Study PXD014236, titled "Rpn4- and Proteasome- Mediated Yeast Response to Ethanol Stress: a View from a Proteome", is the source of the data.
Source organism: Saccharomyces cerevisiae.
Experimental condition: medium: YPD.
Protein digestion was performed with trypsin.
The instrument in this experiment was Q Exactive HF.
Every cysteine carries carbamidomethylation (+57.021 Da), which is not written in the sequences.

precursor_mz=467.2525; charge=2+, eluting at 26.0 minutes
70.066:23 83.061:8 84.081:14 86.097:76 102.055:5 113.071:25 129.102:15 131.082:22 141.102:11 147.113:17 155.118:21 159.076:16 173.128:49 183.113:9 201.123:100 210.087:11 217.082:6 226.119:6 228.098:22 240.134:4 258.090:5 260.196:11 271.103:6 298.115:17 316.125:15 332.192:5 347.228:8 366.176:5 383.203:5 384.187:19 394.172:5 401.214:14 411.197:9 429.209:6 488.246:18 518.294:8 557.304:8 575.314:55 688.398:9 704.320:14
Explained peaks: {"y1": 147.113, "y2": 260.196, "y3": 347.228, "y5": 518.294, "y6": 575.314, "y7": 688.398, "b2": 159.076, "y1-H2O": 129.102, "y6-H2O": 557.304, "b3-H2O": 228.098, "a2": 131.082, "int GGNS": 316.125, "immonium K-NH3": 84.081, "immonium L/I": 86.097}
Candidates, best first:
1. ASSIGGNSIK - 99%
Modifications: none; Calculated monoisotopic mass: 932.4927 Da; Error: -2.4 ppm; Share of listed intensity explained: 42%; Source protein: Fumarate reductase 1 (FRD1, P32614); Residues whose order the peaks leave open: A1-S2, G6-N7